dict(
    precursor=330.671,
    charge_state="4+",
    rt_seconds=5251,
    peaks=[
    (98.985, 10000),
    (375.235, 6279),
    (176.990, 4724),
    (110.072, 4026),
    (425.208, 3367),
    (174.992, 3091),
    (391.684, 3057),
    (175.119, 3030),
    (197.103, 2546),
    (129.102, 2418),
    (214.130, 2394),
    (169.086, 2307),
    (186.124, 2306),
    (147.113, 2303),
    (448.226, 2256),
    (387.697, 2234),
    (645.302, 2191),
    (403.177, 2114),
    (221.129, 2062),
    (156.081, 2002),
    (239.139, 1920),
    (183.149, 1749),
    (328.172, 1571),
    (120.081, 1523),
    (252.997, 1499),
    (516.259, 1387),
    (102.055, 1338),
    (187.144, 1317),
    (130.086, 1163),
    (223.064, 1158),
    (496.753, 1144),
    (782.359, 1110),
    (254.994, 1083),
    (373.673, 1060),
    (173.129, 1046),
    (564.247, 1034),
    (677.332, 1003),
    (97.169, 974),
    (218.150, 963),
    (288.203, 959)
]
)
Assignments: 175.119: y1 +R, 403.177: y2 +C[+125.0477], 516.259: y3 +L, 645.302: y4 +E, 782.359: y5 +H, 391.684: y5^2+, 448.226: y6^2+ +L, 496.753: y7^2+ +P, 214.130: b2 +GR, 328.172: b3 +N, 197.103: b2-17, 102.055: immonium E, 110.072: immonium H
Rank 1: GRNPLHELC[+125.0477]R
Match probability: 0.99
Next best: n/a
PTMs: N-ethylmaleimide on C9; Elemental formula: C55H90N20O16S; Monoisotopic mass: 1318.6564 Da; Explained intensity: 31%; Cleavages seen: 8 of 9; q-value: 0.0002; Measured neutral mass: 1318.655 Da

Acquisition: The sample derives from Drosophila melanogaster. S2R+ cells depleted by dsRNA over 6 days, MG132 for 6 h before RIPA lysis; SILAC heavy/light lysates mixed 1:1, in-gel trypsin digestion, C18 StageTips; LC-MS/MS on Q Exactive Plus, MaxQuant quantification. Experimental condition: strain: S2R+; material: cells; genotype: control knockdown (lacZ dsRNA). Peptides were produced with trypsin as the protease. Spectra from Q Exactive Plus, fragmentation method HCD.